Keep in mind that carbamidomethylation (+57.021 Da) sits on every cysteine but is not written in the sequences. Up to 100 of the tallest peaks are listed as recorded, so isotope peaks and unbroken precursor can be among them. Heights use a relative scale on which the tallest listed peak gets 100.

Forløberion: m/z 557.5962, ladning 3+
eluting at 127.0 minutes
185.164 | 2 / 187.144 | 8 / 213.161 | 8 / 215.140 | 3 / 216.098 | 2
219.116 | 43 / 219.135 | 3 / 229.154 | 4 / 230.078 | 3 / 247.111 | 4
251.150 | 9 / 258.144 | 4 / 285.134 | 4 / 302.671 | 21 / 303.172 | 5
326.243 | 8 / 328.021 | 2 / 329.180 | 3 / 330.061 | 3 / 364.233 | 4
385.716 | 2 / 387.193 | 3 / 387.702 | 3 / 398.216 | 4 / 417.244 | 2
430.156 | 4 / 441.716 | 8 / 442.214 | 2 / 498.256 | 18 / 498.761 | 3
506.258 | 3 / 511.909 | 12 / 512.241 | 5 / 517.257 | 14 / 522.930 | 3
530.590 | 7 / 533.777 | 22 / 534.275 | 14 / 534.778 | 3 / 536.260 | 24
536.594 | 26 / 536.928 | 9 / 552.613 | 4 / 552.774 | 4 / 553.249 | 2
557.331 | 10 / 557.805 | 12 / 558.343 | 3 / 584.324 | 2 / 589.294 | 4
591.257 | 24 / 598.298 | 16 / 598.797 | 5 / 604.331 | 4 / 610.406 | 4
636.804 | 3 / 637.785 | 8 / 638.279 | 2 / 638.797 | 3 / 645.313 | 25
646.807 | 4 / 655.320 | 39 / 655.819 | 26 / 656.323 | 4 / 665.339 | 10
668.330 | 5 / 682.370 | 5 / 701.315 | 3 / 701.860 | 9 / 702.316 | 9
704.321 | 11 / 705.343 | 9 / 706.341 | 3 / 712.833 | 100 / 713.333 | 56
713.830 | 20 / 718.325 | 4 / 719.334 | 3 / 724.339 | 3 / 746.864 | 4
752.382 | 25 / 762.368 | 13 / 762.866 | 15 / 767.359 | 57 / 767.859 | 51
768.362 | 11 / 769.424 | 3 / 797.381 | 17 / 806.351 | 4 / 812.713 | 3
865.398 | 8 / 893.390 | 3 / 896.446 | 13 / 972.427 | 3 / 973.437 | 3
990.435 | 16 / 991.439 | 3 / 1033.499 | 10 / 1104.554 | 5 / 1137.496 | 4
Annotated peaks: 604.331: y4 | 302.671: y4^2+ | 441.716: y6^2+ +YD | 498.256: y7^2+ +I | 533.777: y8^2+ +A | 598.298: y9^2+ +E | 655.320: y10^2+ +N | 712.833: y11^2+ +D | 762.368: y12^2+ +V | 247.111: b2 +M(ox)V | 865.398: y6-NH3 | 589.294: y9-H2O^2+ | 646.807: y10-NH3^2+ | 704.321: y11-NH3^2+ | 219.116: a2 | 536.260: prec-CH4SO^3+ | 430.156: internal DNEA | 303.172: y4^2+ isotope | 442.214: y6^2+ isotope | 498.761: y7^2+ isotope | 534.275: y8^2+ isotope | 534.778: y8^2+ 2nd isotope | 536.594: prec-CH4SO^3+ isotope | 536.928: prec-CH4SO^3+ 2nd isotope | 598.797: y9^2+ isotope | 655.819: y10^2+ isotope | 656.323: y10^2+ 2nd isotope | 713.333: y11^2+ isotope | 713.830: y11^2+ 2nd isotope | 762.866: y12^2+ isotope
Match: M(ox)VDNEAIYDICRR
Assignment confidence: 0.99
Formula: C68H111N21O24S2
Calculated mass: 1669.7552 Da
Error: +6.9 ppm
Intensity explained: 50%
Order not shown by the fragments: Y8-D9, I10-R13

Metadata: The analysed material came from Homo sapiens. The sample: material: cell lysate tryptic digest; method: 1D RP UHPLC-MS/MS, 600 min gradient. Acquired with HCD fragmentation.